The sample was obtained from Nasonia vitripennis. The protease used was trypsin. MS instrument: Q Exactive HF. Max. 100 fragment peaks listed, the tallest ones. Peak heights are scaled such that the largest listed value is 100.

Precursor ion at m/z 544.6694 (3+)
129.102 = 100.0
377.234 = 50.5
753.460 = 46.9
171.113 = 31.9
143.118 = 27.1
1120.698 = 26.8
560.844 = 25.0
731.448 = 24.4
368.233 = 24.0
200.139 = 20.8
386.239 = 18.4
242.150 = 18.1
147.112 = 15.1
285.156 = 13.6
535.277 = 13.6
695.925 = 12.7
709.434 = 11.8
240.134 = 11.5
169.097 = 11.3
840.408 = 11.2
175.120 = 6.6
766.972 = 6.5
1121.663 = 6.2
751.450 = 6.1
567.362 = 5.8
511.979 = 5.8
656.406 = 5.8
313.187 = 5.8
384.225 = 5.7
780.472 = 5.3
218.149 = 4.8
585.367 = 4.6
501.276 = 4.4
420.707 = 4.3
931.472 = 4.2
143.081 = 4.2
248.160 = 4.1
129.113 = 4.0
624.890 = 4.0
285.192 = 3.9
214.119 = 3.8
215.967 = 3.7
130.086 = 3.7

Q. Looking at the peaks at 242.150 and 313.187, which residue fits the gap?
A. The observed gap, 71.037, agrees with the residue mass of alanine (A), 71.037.

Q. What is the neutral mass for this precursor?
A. 1630.986 Da, obtained as 3 × (m/z − 1.00728).

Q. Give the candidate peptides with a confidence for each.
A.
#1 VAAAAKPAAKPAAKPAAK | 0.99

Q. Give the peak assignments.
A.
147.11	y1
218.15	y2
386.24	y4
585.37	y6
656.41	y7
753.46	y8
377.23	y8^2
560.84	y12^2
624.89	y13^2
695.93	y15^2
731.45	y16^2
766.97	y17^2
171.11	b2
242.15	b3
313.19	b4
384.23	b5
751.45	b9
129.10	y1-H2O
130.09	y1-NH3
200.14	y2-H2O
143.12	a2
285.19	a4
143.08	AA internal
169.10	PA internal
214.12	AAA internal
240.13	PAA internal
285.16	AAAA internal